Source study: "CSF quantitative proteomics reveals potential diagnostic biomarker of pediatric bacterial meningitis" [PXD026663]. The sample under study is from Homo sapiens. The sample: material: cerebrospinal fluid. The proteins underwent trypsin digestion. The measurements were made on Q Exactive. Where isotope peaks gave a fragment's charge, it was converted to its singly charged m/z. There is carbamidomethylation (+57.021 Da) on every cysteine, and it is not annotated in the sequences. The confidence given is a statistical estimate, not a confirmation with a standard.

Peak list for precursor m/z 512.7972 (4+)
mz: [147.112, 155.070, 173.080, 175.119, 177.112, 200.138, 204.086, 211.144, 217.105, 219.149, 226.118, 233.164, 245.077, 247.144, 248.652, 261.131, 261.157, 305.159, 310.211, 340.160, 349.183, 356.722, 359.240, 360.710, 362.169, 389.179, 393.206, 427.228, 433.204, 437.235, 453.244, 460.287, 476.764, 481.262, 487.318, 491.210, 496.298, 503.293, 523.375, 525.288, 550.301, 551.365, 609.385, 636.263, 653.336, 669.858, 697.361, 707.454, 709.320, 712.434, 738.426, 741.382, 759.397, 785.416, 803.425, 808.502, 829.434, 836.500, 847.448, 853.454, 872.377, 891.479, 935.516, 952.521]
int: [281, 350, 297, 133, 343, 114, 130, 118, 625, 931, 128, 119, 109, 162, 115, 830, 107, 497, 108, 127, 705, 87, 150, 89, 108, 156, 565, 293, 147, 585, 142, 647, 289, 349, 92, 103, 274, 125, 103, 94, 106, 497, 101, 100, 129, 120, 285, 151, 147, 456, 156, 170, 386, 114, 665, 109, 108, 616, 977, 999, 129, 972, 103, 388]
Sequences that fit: {"LLRPAVGEIFVDELHLAR": 0.99}
Calculated monoisotopic mass: 2047.1578 Da | Precursor mass error: +0.9 ppm | Backbone bonds with an ion: 11 of 17 | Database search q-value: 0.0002 | Observed mass: 2047.160 Da
Labelled peaks: y7 at 853.454, b8 at 836.500, b5 at 551.365, y8 at 952.521, y7++ at 427.228, y8++ at 476.764, y4 at 496.298, y6 at 738.426, b7 at 707.454, y3 at 359.240, y1 at 175.119, y4++ at 248.652, a8 at 808.502, internal FVD at 362.169, y9++ at 550.301, internal FVDE at 491.210, a5 at 523.375, y5 at 609.385, y6-H2O++ at 360.710